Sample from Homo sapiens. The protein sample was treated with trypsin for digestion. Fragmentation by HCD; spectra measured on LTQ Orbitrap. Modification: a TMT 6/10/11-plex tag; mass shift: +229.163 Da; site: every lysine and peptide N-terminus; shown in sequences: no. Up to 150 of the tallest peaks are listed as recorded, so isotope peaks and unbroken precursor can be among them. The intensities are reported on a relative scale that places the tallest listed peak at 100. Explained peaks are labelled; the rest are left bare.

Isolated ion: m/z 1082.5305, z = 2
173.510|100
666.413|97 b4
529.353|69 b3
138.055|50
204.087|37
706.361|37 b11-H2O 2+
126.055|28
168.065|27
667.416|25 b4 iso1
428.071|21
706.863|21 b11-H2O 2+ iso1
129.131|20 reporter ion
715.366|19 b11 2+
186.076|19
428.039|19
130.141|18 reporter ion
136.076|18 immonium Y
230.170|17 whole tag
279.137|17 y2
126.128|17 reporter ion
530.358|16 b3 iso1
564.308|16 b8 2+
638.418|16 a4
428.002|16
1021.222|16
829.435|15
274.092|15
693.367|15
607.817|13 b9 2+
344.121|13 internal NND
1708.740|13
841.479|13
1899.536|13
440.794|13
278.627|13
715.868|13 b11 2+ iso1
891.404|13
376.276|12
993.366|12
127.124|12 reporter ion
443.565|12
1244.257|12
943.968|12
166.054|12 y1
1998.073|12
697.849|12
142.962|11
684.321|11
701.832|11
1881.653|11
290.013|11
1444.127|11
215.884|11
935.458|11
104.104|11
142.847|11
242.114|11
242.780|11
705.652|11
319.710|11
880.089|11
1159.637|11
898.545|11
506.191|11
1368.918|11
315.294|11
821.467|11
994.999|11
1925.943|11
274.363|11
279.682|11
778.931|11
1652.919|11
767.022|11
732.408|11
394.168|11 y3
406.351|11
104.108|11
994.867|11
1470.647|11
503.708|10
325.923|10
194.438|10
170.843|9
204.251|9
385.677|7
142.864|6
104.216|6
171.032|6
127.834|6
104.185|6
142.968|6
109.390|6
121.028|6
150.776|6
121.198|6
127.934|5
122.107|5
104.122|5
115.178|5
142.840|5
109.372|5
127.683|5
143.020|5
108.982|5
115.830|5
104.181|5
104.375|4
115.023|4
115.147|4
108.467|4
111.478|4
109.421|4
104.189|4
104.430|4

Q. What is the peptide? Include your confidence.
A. SIVHPSYNSNTLNNDIM[+15.9949]
Posterior probability: 0.99

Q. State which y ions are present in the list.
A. y1, y2 and y3.

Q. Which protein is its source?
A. Serine protease 1 (PRSS1, P00760, Bos taurus), residues 93 to 109.

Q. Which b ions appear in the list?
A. b3, b4, b8, b9 and b11.

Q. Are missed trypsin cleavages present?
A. It has none.